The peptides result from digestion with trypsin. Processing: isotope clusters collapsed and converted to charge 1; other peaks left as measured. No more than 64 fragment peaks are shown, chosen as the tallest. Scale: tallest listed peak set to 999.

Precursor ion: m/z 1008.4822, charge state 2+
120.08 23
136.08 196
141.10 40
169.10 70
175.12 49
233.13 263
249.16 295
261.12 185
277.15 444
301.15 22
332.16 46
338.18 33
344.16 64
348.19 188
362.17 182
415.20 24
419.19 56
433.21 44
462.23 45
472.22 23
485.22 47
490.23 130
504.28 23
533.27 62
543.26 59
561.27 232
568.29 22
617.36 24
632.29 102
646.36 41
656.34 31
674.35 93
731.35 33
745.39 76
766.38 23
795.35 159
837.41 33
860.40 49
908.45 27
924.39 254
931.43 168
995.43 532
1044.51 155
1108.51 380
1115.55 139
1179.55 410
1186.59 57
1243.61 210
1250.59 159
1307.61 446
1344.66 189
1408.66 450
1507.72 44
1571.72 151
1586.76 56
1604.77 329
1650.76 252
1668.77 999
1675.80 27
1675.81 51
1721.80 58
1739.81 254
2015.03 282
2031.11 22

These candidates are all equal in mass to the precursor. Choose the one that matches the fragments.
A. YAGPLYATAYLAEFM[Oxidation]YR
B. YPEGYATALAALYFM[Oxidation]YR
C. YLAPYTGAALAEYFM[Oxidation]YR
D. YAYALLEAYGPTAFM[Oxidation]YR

YLAPYTGAALAEYFM[Oxidation]YR, choice C. Matches (b and y ions) = 8 for A, 8 for B, 20 for C and 6 for D.

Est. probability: 99%
Fragment ions:
y1 175.12
y2 338.18
y3 485.22
y4 632.29
y5 795.35
y6 924.39
y7 995.43
y8 1108.51
y9 1179.55
y10 1250.59
y11 1307.61
y12 1408.66
y13 1571.72
y14 1668.77
y15 1739.81
b2 277.15
b3 348.19
b7 766.38
b8 837.41
b9 908.45
y4-CH4SO 568.29
y5-CH4SO 731.35
y6-CH4SO 860.40
y7-CH4SO 931.43
y8-CH4SO 1044.51
y9-CH4SO 1115.55
y10-CH4SO 1186.59
y11-CH4SO 1243.61
y12-CH4SO 1344.66
y13-CH4SO 1507.72
y14-CH4SO 1604.77
y14-H2O 1650.76
y15-CH4SO 1675.81
y15-H2O 1721.80
a2 249.16
int(AP-CO) 141.10
int(AP) 169.10
int(PY-CO) 233.13
int(PY) 261.12
int(TGAA) 301.15
int(APY) 332.16
int(PYT-H2O) 344.16
int(PYT) 362.17
int(PYTG) 419.19
int(APYT) 433.21
int(PYTGA) 490.23
int(PYTGAA) 561.27
imm. F 120.08
imm. Y 136.08